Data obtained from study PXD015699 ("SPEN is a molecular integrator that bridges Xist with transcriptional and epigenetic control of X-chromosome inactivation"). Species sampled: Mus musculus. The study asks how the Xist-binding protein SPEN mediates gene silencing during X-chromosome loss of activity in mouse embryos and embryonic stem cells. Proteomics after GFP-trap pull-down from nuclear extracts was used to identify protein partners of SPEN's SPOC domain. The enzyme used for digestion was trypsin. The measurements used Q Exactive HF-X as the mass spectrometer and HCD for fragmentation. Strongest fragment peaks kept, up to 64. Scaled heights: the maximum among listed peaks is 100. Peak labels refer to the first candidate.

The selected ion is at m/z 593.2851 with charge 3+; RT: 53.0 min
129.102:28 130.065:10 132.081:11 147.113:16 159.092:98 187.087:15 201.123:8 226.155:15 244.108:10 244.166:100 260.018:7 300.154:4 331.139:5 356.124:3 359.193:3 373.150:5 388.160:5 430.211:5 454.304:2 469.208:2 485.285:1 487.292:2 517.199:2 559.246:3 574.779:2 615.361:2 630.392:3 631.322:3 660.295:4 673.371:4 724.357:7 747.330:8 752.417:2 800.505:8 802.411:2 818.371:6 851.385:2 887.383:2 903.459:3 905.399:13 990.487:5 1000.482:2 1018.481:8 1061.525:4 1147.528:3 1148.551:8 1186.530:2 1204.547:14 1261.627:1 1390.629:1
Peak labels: y1-H2O+ (129.102), y1+ (147.113), W immonium (159.092), LS internal (201.123), y2-H2O+ (226.155), GW internal (244.108), y2+ (244.166), GEL internal (300.154), b3+ (331.139), y3+ (359.193), WGE internal (373.150), b4+ (388.160), WKD internal (430.211), y4+ (487.292), b5+ (517.199), y10++ (574.779), y11++ (631.322), y5+ (673.371), y13++ (724.357), y6+ (802.411), y7+ (903.459), y8+ (990.487), y9+ (1061.525), y10+ (1148.551), y11+ (1261.627)
Matches:
- SGWGELSASTEWKDPK (99%)
Modifications: none; Elemental formula: C79H116N20O27; Monoisotopic mass: 1776.8319 Da; Precursor mass error: +0.9 ppm; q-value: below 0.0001; Organism: Mus musculus